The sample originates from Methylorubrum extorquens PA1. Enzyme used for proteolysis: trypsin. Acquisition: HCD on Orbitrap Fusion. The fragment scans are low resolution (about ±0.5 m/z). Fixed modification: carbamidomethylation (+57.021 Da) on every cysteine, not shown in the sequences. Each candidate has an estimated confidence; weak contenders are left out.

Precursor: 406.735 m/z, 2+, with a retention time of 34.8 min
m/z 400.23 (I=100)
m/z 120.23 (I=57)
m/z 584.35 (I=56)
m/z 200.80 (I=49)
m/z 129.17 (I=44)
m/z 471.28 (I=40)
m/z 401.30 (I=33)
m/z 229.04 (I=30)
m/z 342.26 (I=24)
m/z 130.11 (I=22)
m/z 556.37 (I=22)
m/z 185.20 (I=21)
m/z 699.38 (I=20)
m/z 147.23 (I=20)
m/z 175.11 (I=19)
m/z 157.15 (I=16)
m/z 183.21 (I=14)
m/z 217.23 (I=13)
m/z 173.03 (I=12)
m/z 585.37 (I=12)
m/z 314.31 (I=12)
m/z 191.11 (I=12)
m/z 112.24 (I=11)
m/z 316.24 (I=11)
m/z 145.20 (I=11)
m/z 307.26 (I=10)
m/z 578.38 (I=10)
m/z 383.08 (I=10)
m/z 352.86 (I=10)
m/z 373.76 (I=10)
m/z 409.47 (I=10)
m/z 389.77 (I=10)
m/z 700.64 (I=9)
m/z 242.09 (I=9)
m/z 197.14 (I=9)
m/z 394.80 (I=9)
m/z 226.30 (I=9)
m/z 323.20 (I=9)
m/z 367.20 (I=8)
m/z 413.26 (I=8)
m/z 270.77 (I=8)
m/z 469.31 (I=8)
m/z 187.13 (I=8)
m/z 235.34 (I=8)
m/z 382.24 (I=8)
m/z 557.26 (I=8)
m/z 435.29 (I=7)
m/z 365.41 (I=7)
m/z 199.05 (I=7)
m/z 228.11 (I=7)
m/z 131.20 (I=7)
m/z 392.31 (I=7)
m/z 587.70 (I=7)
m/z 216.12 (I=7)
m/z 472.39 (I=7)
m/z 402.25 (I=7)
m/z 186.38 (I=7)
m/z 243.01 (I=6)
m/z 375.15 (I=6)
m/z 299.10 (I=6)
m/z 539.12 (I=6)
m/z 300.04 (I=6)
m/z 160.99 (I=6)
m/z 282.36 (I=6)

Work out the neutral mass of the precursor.
Take the m/z, subtract 1.00728, multiply what remains by 2, and you get 811.455 Da.

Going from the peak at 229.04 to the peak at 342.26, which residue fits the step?
The gap is 113.22, which matches leucine or isoleucine (L/I), residue mass 113.08.

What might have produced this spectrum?
LDLAPAGR (near certain)

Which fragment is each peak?
157.15 -> y1-H2O, 175.11 -> y1, 200.80 -> y4²⁺, 229.04 -> b2, 342.26 -> b3, 382.24 -> y4-H2O, 400.23 -> y4, 401.30 -> y4+i, 413.26 -> b4, 471.28 -> y5, 472.39 -> y5+i, 584.35 -> y6, 585.37 -> y6+i, 699.38 -> y7

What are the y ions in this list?
y1, y4, y5, y6 and y7.

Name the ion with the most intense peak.
The ion y4 gives the peak at m/z 400.23; it corresponds to the last 4 residues (PAGR), charge 1+.

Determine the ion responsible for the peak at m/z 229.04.
Identity of m/z 229.04: b2 - the first 2 residues (LD), charge 1+.

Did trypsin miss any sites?
There are none.